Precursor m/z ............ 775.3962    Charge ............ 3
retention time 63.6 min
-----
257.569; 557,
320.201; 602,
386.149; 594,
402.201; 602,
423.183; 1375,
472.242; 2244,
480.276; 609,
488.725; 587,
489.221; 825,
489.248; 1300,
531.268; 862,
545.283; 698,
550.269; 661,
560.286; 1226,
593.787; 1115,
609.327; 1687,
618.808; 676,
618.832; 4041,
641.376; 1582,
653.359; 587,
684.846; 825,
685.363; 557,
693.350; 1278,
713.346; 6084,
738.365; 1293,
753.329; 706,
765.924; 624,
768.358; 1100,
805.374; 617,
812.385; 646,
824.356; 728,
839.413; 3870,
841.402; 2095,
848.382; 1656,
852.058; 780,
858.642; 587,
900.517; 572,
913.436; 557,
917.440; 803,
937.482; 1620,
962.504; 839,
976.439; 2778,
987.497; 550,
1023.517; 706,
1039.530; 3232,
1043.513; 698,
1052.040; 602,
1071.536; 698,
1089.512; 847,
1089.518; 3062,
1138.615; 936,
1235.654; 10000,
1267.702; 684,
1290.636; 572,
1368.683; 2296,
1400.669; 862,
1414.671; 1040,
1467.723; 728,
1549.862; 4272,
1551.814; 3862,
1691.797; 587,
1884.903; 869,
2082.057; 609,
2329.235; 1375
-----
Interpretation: ATLDATQM(ox)QLPVTVTEEFSVK
ID confidence: 0.99
Chemical formula: C101H166N24O36S
Explained intensity: 38%
Cleavages seen: 11 of 20
Source protein: Unconventional myosin-Ia (MYO1A, P10568)
Protein positions: 986-1006
Measured neutral mass: 2323.167 Da
Labelled peaks:
-----
257.569; 557 unknown,
320.201; 602 unknown,
386.149; 594 unknown,
402.201; 602 unknown,
423.183; 1375 unknown,
472.242; 2244 b5,
480.276; 609 y4,
488.725; 587 unknown,
489.221; 825 unknown,
489.248; 1300 unknown,
531.268; 862 unknown,
545.283; 698 unknown,
550.269; 661 unknown,
560.286; 1226 unknown,
593.787; 1115 unknown,
609.327; 1687 y5,
618.808; 676 unknown,
618.832; 4041 unknown,
641.376; 1582 unknown,
653.359; 587 unknown,
684.846; 825 unknown,
685.363; 557 unknown,
693.350; 1278 unknown,
713.346; 6084 unknown,
738.365; 1293 y6,
753.329; 706 unknown,
765.924; 624 unknown,
768.358; 1100 unknown,
805.374; 617 unknown,
812.385; 646 unknown,
824.356; 728 unknown,
839.413; 3870 y7,
841.402; 2095 unknown,
848.382; 1656 b8,
852.058; 780 unknown,
858.642; 587 unknown,
900.517; 572 unknown,
913.436; 557 unknown,
917.440; 803 unknown,
937.482; 1620 unknown,
962.504; 839 y17++,
976.439; 2778 b9,
987.497; 550 unknown,
1023.517; 706 unknown,
1039.530; 3232 y9,
1043.513; 698 unknown,
1052.040; 602 unknown,
1071.536; 698 unknown,
1089.512; 847 unknown,
1089.518; 3062 b10,
1138.615; 936 y10,
1235.654; 10000 y11,
1267.702; 684 unknown,
1290.636; 572 unknown,
1368.683; 2296 b13-H2O,
1400.669; 862 unknown,
1414.671; 1040 unknown,
1467.723; 728 b14-H2O,
1549.862; 4272 unknown,
1551.814; 3862 unknown,
1691.797; 587 unknown,
1884.903; 869 unknown,
2082.057; 609 unknown,
2329.235; 1375 unknown
-----

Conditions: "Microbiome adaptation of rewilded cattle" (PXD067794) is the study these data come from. Origin (species): Bos taurus. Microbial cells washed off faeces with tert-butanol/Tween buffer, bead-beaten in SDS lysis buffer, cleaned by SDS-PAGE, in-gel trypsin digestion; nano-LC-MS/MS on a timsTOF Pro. The sample: material: feces; setting: rewilded free-ranging herd, forest and coastal foraging; extract: microbial cell protein, in-gel tryptic digest. The digesting enzyme was trypsin. MS instrument: timsTOF Pro.